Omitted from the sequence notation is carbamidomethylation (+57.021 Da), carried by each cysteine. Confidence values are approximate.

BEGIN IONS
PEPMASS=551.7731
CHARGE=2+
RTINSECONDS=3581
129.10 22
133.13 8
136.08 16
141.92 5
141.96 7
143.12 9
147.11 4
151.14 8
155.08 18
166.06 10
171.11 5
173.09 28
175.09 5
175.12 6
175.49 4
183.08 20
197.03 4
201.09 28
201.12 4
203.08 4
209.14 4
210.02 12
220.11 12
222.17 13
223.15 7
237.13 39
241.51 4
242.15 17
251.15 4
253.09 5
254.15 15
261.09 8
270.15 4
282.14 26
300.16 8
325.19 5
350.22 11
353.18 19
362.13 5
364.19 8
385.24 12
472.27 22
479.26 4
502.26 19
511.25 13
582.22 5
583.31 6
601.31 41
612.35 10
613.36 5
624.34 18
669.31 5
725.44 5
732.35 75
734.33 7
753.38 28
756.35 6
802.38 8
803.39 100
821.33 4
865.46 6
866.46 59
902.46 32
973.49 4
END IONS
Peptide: EAVAMESYAK[Label:2H(4)]
Estimated probability: 99%
Alternative assignments: nothing close
Modifications: a SILAC label on K10
Formula: C47H71[2H]4N11O17S
Monoisotopic mass: 1101.5314 Da
Taxon: Homo sapiens
Order not fixed by the main ion series: none
Identified fragments: y1-H2O 133.13 | Y immonium 136.08 | AV-CO internal 143.12 | y1 151.14 | AV internal 171.11 | a2 173.09 | AM-CO internal 175.09 | b2-H2O 183.08 | b2 201.09 | AM internal 203.08 | y2 222.17 | AVA internal 242.15 | ME internal 261.09 | b3-H2O 282.14 | b3 300.16 | b4-H2O 353.18 | y3 385.24 | y4 472.27 | y5-H2O 583.31 | y5 601.31 | y6 732.35 | y7 803.39 | y8 902.46 | y9 973.49

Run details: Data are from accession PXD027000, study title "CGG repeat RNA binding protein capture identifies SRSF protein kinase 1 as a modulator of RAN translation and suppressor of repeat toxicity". Source organism: Homo sapiens. Triplex SILAC HEK293T, PP7-tagged RNA baits captured with PCP-3xFLAG on M2 FLAG beads; on-bead DTT reduction and trypsin digestion; 50 cm PepMap C18 nano-LC, 180 min gradient; Orbitrap Fusion. Experimental condition: strain: HEK293T; material: cells; extract: FLAG pull-down of PP7-tagged RNA. The protease used was trypsin. Spectra were recorded on Orbitrap Fusion using HCD fragmentation.